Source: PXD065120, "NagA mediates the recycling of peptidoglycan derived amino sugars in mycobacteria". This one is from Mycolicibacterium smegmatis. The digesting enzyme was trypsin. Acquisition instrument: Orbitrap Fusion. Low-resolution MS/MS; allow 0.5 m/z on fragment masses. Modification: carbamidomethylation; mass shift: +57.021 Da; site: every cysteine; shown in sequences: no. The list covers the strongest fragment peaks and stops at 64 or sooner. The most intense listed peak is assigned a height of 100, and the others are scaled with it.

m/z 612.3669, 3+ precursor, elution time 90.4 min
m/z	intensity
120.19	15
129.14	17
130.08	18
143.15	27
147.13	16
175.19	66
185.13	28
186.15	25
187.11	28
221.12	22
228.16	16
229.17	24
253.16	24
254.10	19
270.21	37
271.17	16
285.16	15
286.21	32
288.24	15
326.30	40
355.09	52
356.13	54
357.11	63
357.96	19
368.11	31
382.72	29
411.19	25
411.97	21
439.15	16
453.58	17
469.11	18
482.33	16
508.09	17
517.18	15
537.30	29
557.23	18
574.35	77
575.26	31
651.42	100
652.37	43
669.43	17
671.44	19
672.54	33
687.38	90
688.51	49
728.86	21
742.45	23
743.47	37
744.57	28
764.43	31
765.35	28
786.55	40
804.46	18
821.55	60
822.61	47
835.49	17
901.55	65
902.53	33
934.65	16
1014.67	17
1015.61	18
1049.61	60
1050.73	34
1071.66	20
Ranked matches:
- LRPAVNLGLDVLNTALR: 0.99
Chemical formula: C81H143N25O23
Monoisotopic mass: 1834.0789 Da
Precursor mass error: +0.0 ppm
Share of listed intensity explained: 51%
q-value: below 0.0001
Protein match: Topoisomerase subunit TopoN (topoN, A0QPN2)
Species: Mycolicibacterium smegmatis
Measured neutral mass: 1834.079 Da
Assigned peaks: y1 = 175.19; y2 = 288.24; y5 = 574.35; y6 = 687.38; y7 = 786.55; y8 = 901.55; y9 = 1014.67; y9++ = 508.09; y10 = 1071.66; b2 = 270.21; b5 = 537.30; b6 = 651.42; b6++ = 326.30; b7 = 764.43; b7++ = 382.72; b8 = 821.55; b8++ = 411.19; b9 = 934.65; b10 = 1049.61; y6-H2O = 669.43; b2-NH3 = 253.16; b8-NH3 = 804.46; y5 isotope = 575.26; b6 isotope = 652.37; y8 isotope = 902.53; b10 isotope = 1050.73